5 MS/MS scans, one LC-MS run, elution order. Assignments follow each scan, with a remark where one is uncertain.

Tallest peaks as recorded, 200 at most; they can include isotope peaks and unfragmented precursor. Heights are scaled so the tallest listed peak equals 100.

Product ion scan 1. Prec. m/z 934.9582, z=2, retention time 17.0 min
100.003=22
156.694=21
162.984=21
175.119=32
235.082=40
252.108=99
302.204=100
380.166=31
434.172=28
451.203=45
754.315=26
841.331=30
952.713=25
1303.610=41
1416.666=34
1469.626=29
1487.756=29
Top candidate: NHQALTATNPNSSLQDR at M+2
Reliability: 0.90
Annotation:
- 252.108: b2
- 451.203: b4
- 1303.610: y12
- 235.082: b2-NH3
- 175.119: y1
- 380.166: b3
- 1487.756: y14
- 434.172: b4-NH3

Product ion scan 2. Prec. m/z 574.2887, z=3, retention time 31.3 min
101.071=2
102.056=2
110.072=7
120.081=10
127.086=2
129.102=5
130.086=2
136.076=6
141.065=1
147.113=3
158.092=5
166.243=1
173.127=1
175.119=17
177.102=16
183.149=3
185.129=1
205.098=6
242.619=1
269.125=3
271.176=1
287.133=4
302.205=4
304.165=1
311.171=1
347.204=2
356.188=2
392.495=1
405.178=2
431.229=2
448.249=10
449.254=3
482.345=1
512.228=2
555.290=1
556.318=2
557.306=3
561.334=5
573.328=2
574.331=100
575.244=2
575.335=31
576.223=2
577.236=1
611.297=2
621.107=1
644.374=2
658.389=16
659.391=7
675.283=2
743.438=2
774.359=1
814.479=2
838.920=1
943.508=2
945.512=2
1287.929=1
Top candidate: M[Oxidation]GAYHVVASEPLTATR at M+2
Reliability: 0.99
Annotation:
- 175.119: y1
- 658.389: y6
- 448.249: y4
- 659.391: y6 iso1
- 110.072: imm H
- 136.076: imm Y
- 158.092: y1-NH3
- 561.334: y5
- 449.254: y4 iso1
- 102.056: imm E
- 347.204: y3
- 512.228: b5-CH4SO
- 945.512: y9
- 431.229: y4-NH3
- 576.223: b5
- 611.297: b6-CH4SO
- 675.283: b6
- 141.065: b2-CH4SO
- 774.359: b7

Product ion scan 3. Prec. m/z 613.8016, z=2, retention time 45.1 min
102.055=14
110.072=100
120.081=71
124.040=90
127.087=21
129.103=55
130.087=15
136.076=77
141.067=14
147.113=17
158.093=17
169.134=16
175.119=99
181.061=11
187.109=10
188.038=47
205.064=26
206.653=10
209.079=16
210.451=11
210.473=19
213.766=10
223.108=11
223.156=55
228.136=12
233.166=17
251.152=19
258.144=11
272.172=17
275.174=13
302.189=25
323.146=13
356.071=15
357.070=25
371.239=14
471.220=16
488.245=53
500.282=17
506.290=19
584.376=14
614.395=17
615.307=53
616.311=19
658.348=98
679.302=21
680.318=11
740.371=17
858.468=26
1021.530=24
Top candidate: GM[Oxidation]YSIGLPSER at M+1
Reliability: 0.99
Annotation:
- 175.119: y1
- 658.348: y6
- 136.076: imm Y
- 488.245: y4
- 205.064: b2
- 858.468: y8
- 1021.530: y9
- 158.093: y1-NH3
- 471.220: y4-NH3
- 102.055: imm E
- 141.067: b2-CH4SO
- 258.144: internal-SIG

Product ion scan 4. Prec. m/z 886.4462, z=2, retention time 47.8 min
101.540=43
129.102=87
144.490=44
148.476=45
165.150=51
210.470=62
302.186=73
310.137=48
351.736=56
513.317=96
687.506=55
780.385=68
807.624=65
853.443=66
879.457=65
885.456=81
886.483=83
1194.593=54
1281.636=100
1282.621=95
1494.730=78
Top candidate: KM[Oxidation]NVSSEVVYEELAR at M+2
Reliability: 0.90
Annotation:
- 1281.636: y11
- 1282.621: b11
- 1494.730: y13
- 780.385: y6
- 853.443: p-CH4SO²⁺
- 879.457: y7
- 1194.593: y10

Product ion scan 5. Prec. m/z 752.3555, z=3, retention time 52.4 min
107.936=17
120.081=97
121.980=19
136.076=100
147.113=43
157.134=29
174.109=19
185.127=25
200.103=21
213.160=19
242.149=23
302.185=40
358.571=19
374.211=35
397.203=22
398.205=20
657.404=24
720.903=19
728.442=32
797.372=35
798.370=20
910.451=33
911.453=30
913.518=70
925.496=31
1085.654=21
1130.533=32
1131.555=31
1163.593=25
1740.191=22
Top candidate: AGAAAYM[Oxidation]GQYEAQSGASLIYSK at M+2
Reliability: 0.35
Annotation:
- 136.076: imm Y
- 147.113: y1
- 925.496: y9
- 397.203: y3
- 200.103: b3

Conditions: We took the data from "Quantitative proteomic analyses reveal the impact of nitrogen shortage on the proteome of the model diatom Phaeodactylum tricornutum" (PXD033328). In terms of species, the sample is from Phaeodactylum tricornutum. Recorded for this sample: strain: Pt1 CCMP2561; material: cells; time: 7 days. Cleaved with trypsin. Spectra from Q Exactive HF, fragmentation method HCD.